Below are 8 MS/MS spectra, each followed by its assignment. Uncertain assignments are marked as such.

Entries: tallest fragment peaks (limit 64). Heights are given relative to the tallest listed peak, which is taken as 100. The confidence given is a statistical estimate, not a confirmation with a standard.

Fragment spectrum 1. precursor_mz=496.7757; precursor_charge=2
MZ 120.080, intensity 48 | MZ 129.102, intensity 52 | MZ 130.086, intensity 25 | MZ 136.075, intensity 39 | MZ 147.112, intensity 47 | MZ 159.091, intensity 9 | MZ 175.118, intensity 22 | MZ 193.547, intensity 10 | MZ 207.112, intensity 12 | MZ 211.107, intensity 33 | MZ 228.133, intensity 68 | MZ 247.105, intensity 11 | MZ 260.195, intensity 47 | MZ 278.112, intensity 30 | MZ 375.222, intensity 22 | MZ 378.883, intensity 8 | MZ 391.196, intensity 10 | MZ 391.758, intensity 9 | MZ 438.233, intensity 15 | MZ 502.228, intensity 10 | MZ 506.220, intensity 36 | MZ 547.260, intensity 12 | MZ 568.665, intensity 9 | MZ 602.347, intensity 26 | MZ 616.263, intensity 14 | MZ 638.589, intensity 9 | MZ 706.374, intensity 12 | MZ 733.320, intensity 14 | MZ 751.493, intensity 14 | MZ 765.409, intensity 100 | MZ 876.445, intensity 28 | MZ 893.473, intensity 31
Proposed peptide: VQYNIDIK
Confidence: high
Molecular formula: C45H73N11O14
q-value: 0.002
Source protein: ULP_PROTEASE domain-containing protein (C35D10.7, Q8IG41)
Location: 351-358
Protein's organism: Caenorhabditis elegans
Residues the ladder does not order: N4-I5
Assigned peaks: 765.409 y(6) | 228.133 b(2) | 129.102 y(1)-18 | 147.112 y(1) | 260.195 y(2) | 136.075 immonium Y | 506.220 int YNID | 211.107 b(2)-17 | 893.473 y(7) | 278.112 int YN | 876.445 y(7)-17 | 602.347 y(5) | 130.086 y(1)-17 | 375.222 y(3) | 438.233 y(7)-18^2 | 391.196 b(3)

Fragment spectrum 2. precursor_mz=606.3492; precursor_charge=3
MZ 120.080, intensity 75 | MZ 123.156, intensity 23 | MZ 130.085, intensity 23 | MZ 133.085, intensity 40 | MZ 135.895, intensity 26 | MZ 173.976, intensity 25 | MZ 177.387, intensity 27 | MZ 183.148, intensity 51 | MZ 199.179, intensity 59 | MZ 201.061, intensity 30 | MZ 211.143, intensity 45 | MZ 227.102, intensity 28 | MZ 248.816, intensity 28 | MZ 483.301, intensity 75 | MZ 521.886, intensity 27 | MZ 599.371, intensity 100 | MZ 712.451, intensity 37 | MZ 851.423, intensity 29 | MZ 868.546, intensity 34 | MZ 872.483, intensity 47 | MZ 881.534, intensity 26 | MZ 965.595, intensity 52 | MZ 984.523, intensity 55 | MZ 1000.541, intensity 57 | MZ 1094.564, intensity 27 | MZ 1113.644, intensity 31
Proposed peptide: unassigned

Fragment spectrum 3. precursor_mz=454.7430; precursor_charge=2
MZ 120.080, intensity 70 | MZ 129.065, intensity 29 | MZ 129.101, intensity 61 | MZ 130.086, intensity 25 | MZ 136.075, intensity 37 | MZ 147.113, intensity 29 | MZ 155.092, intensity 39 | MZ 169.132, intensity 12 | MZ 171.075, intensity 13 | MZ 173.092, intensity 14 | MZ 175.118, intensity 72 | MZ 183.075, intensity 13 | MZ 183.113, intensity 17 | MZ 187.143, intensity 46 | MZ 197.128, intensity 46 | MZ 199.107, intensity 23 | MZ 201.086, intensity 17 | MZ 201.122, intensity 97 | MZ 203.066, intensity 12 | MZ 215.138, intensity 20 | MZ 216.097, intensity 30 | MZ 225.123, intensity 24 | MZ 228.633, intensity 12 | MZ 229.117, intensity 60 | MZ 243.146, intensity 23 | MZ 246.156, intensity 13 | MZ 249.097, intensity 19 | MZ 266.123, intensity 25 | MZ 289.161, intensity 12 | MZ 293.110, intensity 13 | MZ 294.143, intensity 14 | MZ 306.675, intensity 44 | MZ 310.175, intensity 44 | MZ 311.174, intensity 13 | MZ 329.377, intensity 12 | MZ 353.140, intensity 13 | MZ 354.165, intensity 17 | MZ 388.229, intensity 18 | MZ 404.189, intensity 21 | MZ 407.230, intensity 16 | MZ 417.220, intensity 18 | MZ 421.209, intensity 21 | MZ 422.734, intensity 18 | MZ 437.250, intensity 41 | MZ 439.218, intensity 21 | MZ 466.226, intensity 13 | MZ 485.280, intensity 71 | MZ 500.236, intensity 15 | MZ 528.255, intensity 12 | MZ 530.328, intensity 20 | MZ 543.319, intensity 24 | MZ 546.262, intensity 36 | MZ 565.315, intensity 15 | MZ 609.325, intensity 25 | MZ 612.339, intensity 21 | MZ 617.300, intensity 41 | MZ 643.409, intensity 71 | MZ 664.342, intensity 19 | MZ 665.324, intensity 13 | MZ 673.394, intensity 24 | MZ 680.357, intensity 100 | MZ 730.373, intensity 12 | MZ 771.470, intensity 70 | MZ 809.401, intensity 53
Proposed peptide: VEAGIEYK
Confidence: fairly high
Molecular formula: C41H65N9O14
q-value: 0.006
Source protein: rhomboid protease (rom-5, A0A6V7QZA6)
Location: 114-121
Protein's organism: Caenorhabditis elegans
Residues the ladder does not order: G4-I5
Assigned peaks: 680.357 y(6) | 201.122 a(2) | 129.101 y(1)-18 | 229.117 b(2) | 809.401 y(7) | 310.175 y(2) | 136.075 immonium Y | 147.113 y(1) | 609.325 y(5) | 130.086 y(1)-17 | 421.209 y(3)-18 | 439.218 y(3)

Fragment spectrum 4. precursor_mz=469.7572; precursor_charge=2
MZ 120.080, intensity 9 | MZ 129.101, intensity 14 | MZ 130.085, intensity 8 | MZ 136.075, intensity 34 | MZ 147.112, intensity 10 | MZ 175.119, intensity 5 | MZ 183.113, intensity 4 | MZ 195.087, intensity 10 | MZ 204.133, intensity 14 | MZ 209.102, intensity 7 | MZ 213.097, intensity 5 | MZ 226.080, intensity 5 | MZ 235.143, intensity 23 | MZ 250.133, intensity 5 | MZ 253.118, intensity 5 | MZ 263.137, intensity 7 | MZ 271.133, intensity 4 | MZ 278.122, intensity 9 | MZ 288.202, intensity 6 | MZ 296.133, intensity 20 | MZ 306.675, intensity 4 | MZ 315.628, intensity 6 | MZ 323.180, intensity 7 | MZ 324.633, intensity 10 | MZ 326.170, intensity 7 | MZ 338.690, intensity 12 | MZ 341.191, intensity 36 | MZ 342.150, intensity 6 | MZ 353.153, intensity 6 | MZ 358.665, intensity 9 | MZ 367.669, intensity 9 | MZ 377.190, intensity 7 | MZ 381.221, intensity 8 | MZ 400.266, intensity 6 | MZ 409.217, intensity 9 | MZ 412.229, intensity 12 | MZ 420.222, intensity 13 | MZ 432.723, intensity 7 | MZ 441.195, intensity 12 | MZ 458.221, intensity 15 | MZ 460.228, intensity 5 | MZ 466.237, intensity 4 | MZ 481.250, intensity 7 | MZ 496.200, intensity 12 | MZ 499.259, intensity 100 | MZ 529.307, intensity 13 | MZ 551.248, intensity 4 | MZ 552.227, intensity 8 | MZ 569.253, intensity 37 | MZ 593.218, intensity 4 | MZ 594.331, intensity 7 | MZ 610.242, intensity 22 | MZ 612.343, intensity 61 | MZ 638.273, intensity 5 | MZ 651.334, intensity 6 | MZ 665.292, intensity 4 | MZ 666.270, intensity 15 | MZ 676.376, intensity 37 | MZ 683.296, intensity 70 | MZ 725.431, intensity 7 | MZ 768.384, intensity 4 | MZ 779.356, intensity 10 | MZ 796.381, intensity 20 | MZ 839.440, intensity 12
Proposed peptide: unknown

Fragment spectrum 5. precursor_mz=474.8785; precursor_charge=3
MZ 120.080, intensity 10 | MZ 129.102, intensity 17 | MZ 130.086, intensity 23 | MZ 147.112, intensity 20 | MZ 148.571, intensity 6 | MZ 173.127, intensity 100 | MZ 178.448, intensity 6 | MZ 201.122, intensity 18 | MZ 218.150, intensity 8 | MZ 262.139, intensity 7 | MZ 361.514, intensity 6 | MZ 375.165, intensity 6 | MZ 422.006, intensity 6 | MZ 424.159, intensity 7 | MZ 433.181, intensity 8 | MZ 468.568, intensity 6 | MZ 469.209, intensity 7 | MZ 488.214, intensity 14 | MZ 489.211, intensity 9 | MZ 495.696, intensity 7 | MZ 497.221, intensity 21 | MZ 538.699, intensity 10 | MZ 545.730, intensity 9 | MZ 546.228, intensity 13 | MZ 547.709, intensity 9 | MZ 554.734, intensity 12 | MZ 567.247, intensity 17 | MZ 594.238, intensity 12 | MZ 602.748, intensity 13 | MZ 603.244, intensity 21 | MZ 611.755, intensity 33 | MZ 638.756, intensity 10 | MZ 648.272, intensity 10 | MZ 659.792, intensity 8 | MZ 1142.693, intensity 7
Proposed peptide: unassigned

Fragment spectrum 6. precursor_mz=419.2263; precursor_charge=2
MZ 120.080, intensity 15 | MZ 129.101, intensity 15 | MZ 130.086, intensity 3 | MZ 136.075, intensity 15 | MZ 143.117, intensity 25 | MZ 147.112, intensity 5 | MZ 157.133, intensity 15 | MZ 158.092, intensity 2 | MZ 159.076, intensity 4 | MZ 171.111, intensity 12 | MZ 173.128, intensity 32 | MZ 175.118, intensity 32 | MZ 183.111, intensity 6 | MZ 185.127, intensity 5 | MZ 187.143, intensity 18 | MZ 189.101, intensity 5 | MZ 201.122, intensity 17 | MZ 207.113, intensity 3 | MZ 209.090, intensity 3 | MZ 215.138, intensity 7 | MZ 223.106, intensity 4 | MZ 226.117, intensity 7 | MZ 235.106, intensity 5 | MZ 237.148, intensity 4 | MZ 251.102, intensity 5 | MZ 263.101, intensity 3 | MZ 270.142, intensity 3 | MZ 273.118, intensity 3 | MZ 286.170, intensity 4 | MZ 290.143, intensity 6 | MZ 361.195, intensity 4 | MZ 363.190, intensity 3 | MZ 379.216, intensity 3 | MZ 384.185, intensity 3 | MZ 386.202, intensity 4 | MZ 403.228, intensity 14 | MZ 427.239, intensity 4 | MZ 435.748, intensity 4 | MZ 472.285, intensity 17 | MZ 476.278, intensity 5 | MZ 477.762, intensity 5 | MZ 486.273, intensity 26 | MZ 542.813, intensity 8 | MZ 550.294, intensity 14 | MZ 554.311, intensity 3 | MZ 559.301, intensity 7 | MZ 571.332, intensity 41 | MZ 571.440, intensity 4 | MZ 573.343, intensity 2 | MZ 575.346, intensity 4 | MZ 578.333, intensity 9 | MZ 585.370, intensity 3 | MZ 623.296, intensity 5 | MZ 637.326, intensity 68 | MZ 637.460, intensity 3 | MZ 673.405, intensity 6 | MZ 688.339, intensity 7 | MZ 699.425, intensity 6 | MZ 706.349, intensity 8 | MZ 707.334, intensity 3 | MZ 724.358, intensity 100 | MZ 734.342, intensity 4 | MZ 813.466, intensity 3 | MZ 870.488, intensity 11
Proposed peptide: ISSFLDR
Confidence: high
Molecular formula: C37H60N10O12
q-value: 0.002
Source protein: INTegrator complex Subunit homolog (ints-2, E5QCH1)
Location: 1143-1149
Protein's organism: Caenorhabditis elegans
Residues the ladder does not order: none
Assigned peaks: 724.358 y(6) | 637.326 y(5) | 173.128 a(2) | 175.118 y(1) | 201.122 b(2) | 120.080 immonium F | 403.228 y(3) | 550.294 y(4) | 706.349 y(6)-18 | 290.143 y(2) | 183.111 b(2)-18 | 235.106 int SF | 386.202 y(3)-17 | 273.118 y(2)-17 | 207.113 int SF-28 | 270.142 b(3)-18 | 707.334 y(6)-17 | 158.092 y(1)-17

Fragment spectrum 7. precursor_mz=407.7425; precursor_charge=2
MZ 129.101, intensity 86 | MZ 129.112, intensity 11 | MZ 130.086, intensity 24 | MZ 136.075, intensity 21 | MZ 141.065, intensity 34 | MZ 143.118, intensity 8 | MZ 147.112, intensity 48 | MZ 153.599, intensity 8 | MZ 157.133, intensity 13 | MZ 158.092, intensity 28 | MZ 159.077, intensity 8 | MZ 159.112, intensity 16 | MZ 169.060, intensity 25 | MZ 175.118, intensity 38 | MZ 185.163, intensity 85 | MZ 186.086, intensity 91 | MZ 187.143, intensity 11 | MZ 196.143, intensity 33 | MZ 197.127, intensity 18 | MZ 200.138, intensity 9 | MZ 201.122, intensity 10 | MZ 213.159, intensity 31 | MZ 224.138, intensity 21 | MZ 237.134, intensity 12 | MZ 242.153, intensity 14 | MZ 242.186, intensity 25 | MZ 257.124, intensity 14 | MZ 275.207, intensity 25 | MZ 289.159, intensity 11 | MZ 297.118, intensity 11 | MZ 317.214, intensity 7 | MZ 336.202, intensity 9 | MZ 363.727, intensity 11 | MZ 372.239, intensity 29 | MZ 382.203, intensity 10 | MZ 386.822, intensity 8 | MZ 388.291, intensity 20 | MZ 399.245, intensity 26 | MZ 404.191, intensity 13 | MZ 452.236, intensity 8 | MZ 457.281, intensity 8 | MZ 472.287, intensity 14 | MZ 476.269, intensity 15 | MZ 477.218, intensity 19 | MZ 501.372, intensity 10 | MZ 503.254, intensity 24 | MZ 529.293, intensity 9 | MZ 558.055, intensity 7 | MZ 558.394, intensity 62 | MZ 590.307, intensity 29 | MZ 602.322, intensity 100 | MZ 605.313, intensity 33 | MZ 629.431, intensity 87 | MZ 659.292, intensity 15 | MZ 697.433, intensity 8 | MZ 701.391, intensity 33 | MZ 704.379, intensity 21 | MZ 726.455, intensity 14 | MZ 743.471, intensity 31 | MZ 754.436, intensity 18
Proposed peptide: IVVVNDR
Confidence: medium
Assigned peaks: 602.322 y(5) | 185.163 a(2) | 175.118 y(1) | 701.391 y(6) | 213.159 b(2) | 158.092 y(1)-17 | 503.254 y(4) | 404.191 y(3) | 129.112 immonium R

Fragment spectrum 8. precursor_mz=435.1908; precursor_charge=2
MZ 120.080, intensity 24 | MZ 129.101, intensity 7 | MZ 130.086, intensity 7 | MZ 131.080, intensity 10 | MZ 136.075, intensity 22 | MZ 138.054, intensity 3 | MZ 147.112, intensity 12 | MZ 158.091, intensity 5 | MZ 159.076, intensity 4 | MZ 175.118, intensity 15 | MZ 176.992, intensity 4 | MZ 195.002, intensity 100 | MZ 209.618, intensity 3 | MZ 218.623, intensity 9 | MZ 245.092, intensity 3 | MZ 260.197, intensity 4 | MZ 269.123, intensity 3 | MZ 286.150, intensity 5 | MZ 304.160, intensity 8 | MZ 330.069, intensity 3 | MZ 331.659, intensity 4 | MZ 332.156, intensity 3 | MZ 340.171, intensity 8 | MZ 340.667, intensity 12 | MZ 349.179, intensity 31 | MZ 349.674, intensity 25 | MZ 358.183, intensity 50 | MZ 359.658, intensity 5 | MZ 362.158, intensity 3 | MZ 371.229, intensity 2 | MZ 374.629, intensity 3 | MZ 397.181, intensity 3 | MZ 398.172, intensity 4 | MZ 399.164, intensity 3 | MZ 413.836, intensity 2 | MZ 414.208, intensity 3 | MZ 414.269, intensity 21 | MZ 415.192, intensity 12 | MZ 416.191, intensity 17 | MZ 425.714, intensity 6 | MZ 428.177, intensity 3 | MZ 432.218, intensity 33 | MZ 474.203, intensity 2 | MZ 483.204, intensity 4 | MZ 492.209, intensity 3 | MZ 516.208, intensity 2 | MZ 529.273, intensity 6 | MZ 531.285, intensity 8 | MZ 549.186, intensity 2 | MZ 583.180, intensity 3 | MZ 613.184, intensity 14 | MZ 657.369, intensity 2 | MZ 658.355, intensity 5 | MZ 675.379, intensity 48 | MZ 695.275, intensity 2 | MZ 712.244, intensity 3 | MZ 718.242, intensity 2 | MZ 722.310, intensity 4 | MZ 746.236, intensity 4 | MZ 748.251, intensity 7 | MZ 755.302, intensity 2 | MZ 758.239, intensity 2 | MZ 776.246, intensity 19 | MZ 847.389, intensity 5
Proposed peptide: unidentified

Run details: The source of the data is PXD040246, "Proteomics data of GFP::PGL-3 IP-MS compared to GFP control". organism=Caenorhabditis elegans. Immunoprecipitation-mass spectrometry was used to identify protein components of PGL granules in heat-stressed Caenorhabditis elegans embryos. GFP::PGL-3 was pulled down with GFP-Trap beads from extracts of embryos grown at 26 °C and compared with a GFP-only control pull-down. Conditions of this sample: material: embryos; treatment: heat stress (26 °C); extract: GFP-Trap immunoprecipitation. Proteins were cut into peptides with trypsin. Data were collected with HCD fragmentation on Orbitrap Exploris 480.